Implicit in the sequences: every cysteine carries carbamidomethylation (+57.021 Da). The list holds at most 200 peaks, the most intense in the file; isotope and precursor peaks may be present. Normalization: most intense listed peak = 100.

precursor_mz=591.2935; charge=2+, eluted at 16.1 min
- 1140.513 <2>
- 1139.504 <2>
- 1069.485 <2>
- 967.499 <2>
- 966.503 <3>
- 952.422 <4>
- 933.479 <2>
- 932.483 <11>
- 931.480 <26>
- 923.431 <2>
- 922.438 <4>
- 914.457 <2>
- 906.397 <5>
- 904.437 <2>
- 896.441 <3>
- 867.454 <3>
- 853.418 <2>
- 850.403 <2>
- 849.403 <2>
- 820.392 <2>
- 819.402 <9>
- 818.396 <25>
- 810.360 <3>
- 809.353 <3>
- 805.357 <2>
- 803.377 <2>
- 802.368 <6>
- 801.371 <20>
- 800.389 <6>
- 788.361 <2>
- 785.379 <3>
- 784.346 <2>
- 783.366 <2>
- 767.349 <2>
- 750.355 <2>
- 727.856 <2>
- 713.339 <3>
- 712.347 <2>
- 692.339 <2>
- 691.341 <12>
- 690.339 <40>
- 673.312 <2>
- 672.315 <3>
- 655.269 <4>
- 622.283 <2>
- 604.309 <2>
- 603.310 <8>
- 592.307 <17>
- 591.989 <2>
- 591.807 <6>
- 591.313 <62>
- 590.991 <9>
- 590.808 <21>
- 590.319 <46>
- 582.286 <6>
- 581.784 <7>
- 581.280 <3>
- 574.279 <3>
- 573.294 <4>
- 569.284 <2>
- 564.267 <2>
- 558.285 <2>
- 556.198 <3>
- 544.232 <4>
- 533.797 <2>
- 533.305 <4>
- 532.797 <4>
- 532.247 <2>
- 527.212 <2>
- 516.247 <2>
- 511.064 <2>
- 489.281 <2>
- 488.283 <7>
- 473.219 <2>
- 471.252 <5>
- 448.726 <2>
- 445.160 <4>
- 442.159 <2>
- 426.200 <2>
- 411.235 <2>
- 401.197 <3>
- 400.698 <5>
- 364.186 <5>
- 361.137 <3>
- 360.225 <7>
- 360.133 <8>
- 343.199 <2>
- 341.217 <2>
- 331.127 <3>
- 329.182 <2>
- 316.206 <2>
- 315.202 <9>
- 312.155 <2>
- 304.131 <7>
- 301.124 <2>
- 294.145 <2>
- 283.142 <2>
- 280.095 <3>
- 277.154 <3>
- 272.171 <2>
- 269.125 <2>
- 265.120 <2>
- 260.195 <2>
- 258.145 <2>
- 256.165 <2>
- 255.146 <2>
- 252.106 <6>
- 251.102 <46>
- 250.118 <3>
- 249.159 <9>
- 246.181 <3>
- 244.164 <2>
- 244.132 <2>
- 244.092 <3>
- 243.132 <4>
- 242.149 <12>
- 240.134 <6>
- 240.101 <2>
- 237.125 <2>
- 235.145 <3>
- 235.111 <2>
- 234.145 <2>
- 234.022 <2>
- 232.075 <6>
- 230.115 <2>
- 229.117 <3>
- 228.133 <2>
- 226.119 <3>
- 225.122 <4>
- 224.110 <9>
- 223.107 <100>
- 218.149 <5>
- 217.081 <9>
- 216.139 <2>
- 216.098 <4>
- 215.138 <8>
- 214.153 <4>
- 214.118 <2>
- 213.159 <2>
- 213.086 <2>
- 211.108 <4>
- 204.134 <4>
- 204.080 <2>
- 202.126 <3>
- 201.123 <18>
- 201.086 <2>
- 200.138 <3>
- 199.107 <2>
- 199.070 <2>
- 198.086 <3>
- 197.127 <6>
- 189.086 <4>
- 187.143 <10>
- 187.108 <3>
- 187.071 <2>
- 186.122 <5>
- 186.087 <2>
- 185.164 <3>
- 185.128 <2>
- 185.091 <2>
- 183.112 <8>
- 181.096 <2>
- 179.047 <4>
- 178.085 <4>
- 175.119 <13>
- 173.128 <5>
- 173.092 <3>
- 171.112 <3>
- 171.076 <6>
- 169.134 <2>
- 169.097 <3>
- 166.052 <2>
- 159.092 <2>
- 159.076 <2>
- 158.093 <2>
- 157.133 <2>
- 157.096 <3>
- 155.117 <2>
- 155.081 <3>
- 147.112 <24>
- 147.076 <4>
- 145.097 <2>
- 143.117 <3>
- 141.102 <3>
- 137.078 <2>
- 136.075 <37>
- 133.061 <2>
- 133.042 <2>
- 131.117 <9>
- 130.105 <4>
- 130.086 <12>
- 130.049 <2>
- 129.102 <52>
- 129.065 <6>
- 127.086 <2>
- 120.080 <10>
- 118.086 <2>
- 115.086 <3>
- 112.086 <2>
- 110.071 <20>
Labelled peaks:
ion	m/z
y_1	147.112
y_2	246.181
y_3	360.225
y_4	488.283
y_5	603.310
y_6	690.339
y_7	818.396
y_8	931.480
b_2	251.102
b_3	364.186
y_1-H2O	129.102
y_1-NH3	130.086
y_3-NH3	343.199
y_4-NH3	471.252
y_7-H2O	800.389
y_7-NH3	801.371
y_7-H2O^2+	400.698
y_8-NH3	914.457
a_2	223.107
int(NV-CO)	186.122
int(QS-H2O)	198.086
int(NV)	214.118
int(LQ-CO)	214.153
int(QS)	216.098
int(LQ)	242.149
int(DQ)	244.092
int(YL-CO)	249.159
int(YL)	277.154
int(LQS)	329.182
int(QSD)	331.127
Imm-Y	136.075
y_1-H2O M+1	130.105
Imm-Y M+1	137.078
a_2 M+1	224.110
b_2 M+1	252.106
y_7-H2O^2+ M+1	401.197
y_5 M+1	604.309
y_6 M+1	691.341
y_6 M+2	692.339
y_7-NH3 M+1	802.368
y_7-NH3 M+2	803.377
y_7 M+1	819.402
y_8 M+1	932.483
y_8 M+2	933.479
Top candidate: SYLQSDQNVK
Assignment confidence: 99%
Runners-up: none
PTMs: none; Precursor error: +0.0 ppm; Bond coverage: 8 of 9; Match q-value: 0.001; Order not shown by the fragments: S1-Y2

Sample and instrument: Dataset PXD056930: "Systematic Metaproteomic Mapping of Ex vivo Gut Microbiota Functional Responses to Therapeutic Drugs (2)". Conditions of this sample: organism: human gut metagenome; material: feces (ex vivo cultured gut microbiota). Digestion of the proteins employed trypsin. Spectra were acquired by HCD fragmentation; the instrument was Orbitrap Exploris 480.